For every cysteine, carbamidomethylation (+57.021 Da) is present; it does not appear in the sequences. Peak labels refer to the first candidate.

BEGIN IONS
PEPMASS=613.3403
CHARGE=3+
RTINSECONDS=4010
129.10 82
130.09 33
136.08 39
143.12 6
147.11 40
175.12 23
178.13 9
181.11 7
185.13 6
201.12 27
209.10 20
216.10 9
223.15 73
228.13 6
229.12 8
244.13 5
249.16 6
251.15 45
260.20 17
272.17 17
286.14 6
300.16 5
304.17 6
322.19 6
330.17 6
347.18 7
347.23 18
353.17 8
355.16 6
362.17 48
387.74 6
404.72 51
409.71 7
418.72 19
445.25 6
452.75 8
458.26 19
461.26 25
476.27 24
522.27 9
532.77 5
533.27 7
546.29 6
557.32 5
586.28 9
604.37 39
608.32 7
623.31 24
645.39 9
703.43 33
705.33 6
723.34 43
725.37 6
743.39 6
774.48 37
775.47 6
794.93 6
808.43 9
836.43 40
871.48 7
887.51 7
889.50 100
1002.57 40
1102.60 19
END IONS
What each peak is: y1-H2O 129.10 | y1-NH3 130.09 | y1 147.11 | internal-SL 201.12 | a2 223.15 | internal-IN 228.13 | internal-DI 229.12 | internal-KD 244.13 | b2 251.15 | y2 260.20 | internal-DAV 286.14 | internal-IDA 300.16 | internal-ESL 330.17 | b3-H2O 347.18 | y3 347.23 | b6-H2O++ 353.17 | b6++ 362.17 | y7++ 387.74 | b7-H2O++ 409.71 | b7++ 418.72 | y8++ 445.25 | y4-H2O 458.26 | y4 476.27 | b9++ 532.77 | y5 604.37 | b5 608.32 | y6 703.43 | b6-H2O 705.33 | b6 723.34 | y7 774.48 | a7 808.43 | b7 836.43 | y8-H2O 871.48 | y8 889.50 | y9 1002.57
Interpretation: HINKDDIIDAVKESLK, very strong
Mods: none; Formula: C80H136N22O27; Explained intensity: 71%; Bond coverage: 12 of 15; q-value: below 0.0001; Source protein: Transcription termination/antitermination protein NusA (nusA, A0AAX1K075); Taxon: Streptococcus mutans; Neutral mass: 1836.999 Da

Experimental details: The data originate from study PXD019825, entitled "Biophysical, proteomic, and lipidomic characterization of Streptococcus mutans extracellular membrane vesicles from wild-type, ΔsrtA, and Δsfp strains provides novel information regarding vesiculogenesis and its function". Sample species: Streptococcus mutans serotype C. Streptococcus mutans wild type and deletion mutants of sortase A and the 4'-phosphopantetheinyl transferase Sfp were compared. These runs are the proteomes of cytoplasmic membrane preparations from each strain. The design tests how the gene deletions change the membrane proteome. Recorded for this sample: material: cytoplasmic membrane; medium: Terleckyj defined medium; genotype: srtA deletion. enzyme=trypsin. The data come from Q Exactive HF.